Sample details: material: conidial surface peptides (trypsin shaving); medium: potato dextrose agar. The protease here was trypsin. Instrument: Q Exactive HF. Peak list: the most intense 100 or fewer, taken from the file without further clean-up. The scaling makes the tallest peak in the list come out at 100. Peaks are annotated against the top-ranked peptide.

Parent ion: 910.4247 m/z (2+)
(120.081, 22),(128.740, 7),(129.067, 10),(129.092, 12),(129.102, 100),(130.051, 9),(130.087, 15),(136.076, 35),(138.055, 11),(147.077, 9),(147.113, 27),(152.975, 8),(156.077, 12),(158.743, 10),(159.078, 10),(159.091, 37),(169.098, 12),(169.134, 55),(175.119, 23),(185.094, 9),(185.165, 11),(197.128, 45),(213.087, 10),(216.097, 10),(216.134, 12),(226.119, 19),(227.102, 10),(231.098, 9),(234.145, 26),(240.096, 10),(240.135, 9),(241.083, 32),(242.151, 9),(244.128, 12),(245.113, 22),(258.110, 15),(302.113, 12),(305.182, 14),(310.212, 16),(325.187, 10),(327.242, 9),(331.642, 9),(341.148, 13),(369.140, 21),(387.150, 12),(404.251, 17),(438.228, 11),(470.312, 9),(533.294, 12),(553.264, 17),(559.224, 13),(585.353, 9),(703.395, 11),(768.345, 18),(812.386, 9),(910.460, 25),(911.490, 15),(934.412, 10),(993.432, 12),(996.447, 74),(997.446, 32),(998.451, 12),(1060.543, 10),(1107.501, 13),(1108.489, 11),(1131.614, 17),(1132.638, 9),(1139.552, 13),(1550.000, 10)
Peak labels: 129.102 [y1-H2O], 130.087 [y1-NH3], 136.076 [imm Y], 147.113 [y1], 231.098 [a2], 241.083 [b2-H2O], 310.212 [int(PVL)], 325.187 [int(QPV)], 369.140 [b3-H2O], 387.150 [b3], 438.228 [y4], 553.264 [y5], 768.345 [y7], 996.447 [y9], 997.446 [y9 13C], 998.451 [y9 13C2], 1139.552 [b10]
Peptide: EEQPVLQPMSQDYGAK
Certainty: probable
Alternatives: none close
Molecular formula: C78H122N20O28S; Precursor error: -6.0 ppm; Share of listed intensity explained: 38%; Backbone bonds with an ion: 7 of 15; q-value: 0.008; Precursor neutral mass: 1818.835 Da; Stretches of unproven order: E1-Q3, P4-Q7, P8-M9, Y13-A15
Further peaks fit a co-eluting peptide: ATWDSKAGNSVGLEVASK/2 at m/z 910.46, with 234.145 [y2], 305.182 [y3], 404.251 [y4], 533.294 [y5], 703.395 [y7]